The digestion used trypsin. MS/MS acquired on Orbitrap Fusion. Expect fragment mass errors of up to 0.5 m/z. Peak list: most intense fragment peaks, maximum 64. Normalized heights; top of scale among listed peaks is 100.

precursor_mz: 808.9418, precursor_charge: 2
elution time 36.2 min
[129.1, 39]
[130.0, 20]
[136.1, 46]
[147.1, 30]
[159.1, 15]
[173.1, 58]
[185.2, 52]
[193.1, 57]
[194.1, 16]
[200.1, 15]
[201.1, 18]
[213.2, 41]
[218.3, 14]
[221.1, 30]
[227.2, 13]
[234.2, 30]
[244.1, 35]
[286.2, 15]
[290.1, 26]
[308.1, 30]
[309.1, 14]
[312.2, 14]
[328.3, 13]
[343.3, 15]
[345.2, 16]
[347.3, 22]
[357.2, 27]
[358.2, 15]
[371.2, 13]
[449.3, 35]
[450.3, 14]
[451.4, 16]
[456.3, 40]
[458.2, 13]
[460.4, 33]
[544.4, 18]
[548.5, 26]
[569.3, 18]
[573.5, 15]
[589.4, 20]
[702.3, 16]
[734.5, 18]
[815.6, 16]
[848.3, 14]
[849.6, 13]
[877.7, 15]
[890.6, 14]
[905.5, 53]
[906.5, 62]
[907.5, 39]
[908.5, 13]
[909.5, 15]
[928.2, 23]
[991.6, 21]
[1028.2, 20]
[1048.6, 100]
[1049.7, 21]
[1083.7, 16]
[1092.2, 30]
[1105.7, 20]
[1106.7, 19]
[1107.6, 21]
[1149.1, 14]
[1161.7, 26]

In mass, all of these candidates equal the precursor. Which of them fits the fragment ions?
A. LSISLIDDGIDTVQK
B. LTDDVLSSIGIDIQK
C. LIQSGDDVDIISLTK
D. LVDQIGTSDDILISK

LVDQIGTSDDILISK, listed as D. Matched b and y fragment ions: 2 for A, 3 for B, 2 for C and 13 for D.

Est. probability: 99%
Ion assignments: 147.1: y(1); 234.2: y(2); 347.3: y(3); 460.4: y(4); 573.5: y(5); 890.6: y(8); 991.6: y(9); 1048.6: y(10); 1161.7: y(11); 213.2: b(2); 328.3: b(3); 456.3: b(4); 569.3: b(5); 129.1: y(1)-H2O; 185.2: a(2); 1049.7: y(10) M+1